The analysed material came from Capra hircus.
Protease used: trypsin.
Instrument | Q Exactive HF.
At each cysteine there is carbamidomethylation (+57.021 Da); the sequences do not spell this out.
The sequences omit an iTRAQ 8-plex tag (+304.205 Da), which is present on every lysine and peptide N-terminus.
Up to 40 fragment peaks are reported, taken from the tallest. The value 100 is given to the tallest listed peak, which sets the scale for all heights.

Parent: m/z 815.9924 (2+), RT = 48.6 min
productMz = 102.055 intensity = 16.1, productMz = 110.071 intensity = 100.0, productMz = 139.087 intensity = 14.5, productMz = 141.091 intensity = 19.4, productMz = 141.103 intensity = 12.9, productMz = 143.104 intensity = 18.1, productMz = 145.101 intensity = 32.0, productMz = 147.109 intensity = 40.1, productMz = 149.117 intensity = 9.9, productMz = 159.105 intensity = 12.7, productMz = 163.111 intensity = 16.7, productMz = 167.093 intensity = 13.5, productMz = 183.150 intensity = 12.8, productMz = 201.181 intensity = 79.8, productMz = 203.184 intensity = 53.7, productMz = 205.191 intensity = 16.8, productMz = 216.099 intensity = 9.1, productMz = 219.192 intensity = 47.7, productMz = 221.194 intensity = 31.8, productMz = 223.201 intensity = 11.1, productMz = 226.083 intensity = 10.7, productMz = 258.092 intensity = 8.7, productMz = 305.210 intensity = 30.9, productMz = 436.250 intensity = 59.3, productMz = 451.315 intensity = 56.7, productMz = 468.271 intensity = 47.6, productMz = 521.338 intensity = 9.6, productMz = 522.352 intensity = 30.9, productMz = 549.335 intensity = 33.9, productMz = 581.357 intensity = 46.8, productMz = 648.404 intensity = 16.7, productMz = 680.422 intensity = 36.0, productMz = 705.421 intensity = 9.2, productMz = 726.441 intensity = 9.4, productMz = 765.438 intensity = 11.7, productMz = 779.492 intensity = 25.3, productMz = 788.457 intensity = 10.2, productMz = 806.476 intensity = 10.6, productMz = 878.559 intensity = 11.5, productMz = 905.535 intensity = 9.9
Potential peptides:
  MLVGTVFQK (confidence 0.99)
PTMs: only the fixed ones
Intensity explained: 24%
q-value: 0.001
Observed mass: 1629.970 Da
Order taken from the database: F7-Q8
Peaks accounted for:
productMz = 102.055 intensity = 16.1 id = n/a, productMz = 110.071 intensity = 100.0 id = n/a, productMz = 139.087 intensity = 14.5 id = n/a, productMz = 141.091 intensity = 19.4 id = n/a, productMz = 141.103 intensity = 12.9 id = n/a, productMz = 143.104 intensity = 18.1 id = n/a, productMz = 145.101 intensity = 32.0 id = n/a, productMz = 147.109 intensity = 40.1 id = n/a, productMz = 149.117 intensity = 9.9 id = n/a, productMz = 159.105 intensity = 12.7 id = n/a, productMz = 163.111 intensity = 16.7 id = n/a, productMz = 167.093 intensity = 13.5 id = n/a, productMz = 183.150 intensity = 12.8 id = n/a, productMz = 201.181 intensity = 79.8 id = n/a, productMz = 203.184 intensity = 53.7 id = n/a, productMz = 205.191 intensity = 16.8 id = n/a, productMz = 216.099 intensity = 9.1 id = n/a, productMz = 219.192 intensity = 47.7 id = n/a, productMz = 221.194 intensity = 31.8 id = n/a, productMz = 223.201 intensity = 11.1 id = n/a, productMz = 226.083 intensity = 10.7 id = n/a, productMz = 258.092 intensity = 8.7 id = n/a, productMz = 305.210 intensity = 30.9 id = cleaved tag, productMz = 436.250 intensity = 59.3 id = b1, productMz = 451.315 intensity = 56.7 id = y1, productMz = 468.271 intensity = 47.6 id = n/a, productMz = 521.338 intensity = 9.6 id = a2, productMz = 522.352 intensity = 30.9 id = n/a, productMz = 549.335 intensity = 33.9 id = b2, productMz = 581.357 intensity = 46.8 id = n/a, productMz = 648.404 intensity = 16.7 id = b3, productMz = 680.422 intensity = 36.0 id = n/a, productMz = 705.421 intensity = 9.2 id = b4, productMz = 726.441 intensity = 9.4 id = y3, productMz = 765.438 intensity = 11.7 id = n/a, productMz = 779.492 intensity = 25.3 id = n/a, productMz = 788.457 intensity = 10.2 id = b5-H2O, productMz = 806.476 intensity = 10.6 id = b5, productMz = 878.559 intensity = 11.5 id = n/a, productMz = 905.535 intensity = 9.9 id = b6